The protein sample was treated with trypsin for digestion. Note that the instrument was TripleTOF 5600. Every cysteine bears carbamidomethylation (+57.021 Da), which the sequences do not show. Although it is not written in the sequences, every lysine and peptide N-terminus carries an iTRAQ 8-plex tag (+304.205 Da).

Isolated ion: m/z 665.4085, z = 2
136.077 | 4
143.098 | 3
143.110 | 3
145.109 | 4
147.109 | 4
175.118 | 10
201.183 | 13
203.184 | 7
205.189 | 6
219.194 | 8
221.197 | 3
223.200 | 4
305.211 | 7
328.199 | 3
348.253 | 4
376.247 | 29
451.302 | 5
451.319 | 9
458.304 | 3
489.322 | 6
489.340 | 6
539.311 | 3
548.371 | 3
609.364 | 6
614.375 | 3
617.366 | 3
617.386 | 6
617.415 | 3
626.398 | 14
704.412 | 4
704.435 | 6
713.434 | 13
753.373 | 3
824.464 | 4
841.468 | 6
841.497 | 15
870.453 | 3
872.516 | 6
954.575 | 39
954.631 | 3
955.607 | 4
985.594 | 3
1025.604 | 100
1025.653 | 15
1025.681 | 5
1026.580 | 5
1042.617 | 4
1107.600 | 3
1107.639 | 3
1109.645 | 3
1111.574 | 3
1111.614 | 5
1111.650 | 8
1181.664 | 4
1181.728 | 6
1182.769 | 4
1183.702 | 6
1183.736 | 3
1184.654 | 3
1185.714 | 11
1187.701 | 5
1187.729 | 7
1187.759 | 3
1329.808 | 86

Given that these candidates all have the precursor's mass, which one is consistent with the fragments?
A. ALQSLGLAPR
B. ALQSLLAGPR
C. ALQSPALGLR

Answer: C (ALQSPALGLR). Matched fragment ions of the b and y series: 9 for A, 9 for B and 13 for C.

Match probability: 99%
Annotation: 1025.604 (b8-NH3), 1329.808 (precursor), 954.575 (y9), 376.247 (b1), 841.497 (y8), 626.398 (y6), 713.434 (y7), 175.118 (y1), 305.211 (whole tag), 872.516 (b6), 609.364 (y6-NH3), 617.386 (b3), 704.435 (b4), 489.340 (b2), 1042.617 (b8), 348.253 (a1), 824.464 (y8-NH3), 328.199 (y3-NH3), 985.594 (b7), 458.304 (y4)